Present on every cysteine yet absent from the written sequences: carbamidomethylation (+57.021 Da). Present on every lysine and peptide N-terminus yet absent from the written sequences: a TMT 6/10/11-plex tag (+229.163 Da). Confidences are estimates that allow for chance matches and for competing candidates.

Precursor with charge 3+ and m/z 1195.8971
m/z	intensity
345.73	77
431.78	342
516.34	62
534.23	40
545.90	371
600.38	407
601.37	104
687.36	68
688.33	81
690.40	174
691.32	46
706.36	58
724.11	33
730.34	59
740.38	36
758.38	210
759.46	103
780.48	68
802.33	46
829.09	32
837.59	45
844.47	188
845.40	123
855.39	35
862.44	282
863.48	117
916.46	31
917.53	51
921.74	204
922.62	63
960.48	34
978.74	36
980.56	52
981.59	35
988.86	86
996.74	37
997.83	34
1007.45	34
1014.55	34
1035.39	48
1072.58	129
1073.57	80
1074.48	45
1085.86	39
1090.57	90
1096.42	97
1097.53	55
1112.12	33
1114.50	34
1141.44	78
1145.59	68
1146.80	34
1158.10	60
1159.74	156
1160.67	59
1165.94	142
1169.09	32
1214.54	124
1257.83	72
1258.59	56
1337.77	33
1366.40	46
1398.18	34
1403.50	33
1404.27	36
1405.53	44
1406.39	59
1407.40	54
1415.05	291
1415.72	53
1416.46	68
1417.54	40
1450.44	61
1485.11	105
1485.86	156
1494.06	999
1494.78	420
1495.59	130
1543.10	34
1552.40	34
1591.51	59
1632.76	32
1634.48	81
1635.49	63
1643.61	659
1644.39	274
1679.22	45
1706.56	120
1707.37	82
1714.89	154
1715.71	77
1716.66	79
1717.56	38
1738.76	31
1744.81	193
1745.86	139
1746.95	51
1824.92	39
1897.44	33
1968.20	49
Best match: APSDSAPGCSPCTGGLPANIQLDIDGDRETER
ID confidence: 99%
Runners-up: none close
Molecular formula: C143[13C]4H238N43[15N]O56S2 | Error: +0.6 ppm | Bond coverage: 16 of 31 | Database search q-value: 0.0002 | Protein: Ras GTPase-activating protein 3 (RASA3, Q14644) | Protein positions: 701-732 | Precursor neutral mass: 3584.669 Da | Residues the ladder does not order: P2-D4, C12-N19, I20-D23, I24-D25, G26-D27, T30-E31
Fragment matches: 345.73 (y5++), 431.78 (y7++), 516.34 (y4-H2O), 534.23 (y4), 545.90 (y9++), 600.38 (b4), 601.37 (b4 isotope), 687.36 (b5), 690.40 (y5), 691.32 (y5 isotope), 740.38 (b6-H2O), 758.38 (b6), 759.46 (b6 isotope), 780.48 (y13++), 844.47 (y7-H2O), 855.39 (b7), 862.44 (y7), 863.48 (y7 isotope), 921.74 (y16++ or b17++), 960.48 (y8-NH3), 1072.58 (b9 or y9-H2O), 1090.57 (y9), 1165.94 (y21++), 1214.54 (y22++), 1257.83 (y23++), 1337.77 (y24++), 1366.40 (y25++), 1415.05 (y26++), 1450.44 (y27++), 1494.06 (y28++), 1591.51 (b29++), 1634.48 (y31-H2O++), 1643.61 (y31++), 1706.56 (b31++), 1744.81 (b16 or y15), 1824.92 (y16-NH3)

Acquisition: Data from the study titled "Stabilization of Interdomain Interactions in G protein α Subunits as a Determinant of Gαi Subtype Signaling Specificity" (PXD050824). The sample was taken from Homo sapiens. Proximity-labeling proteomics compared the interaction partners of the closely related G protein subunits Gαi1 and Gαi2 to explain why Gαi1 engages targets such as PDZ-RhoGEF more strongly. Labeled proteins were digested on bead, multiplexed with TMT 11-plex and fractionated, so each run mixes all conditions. The digestion used trypsin. Tandem mass spectra were obtained on Orbitrap Fusion by means of CID fragmentation. Expect fragment mass errors of up to 0.5 m/z.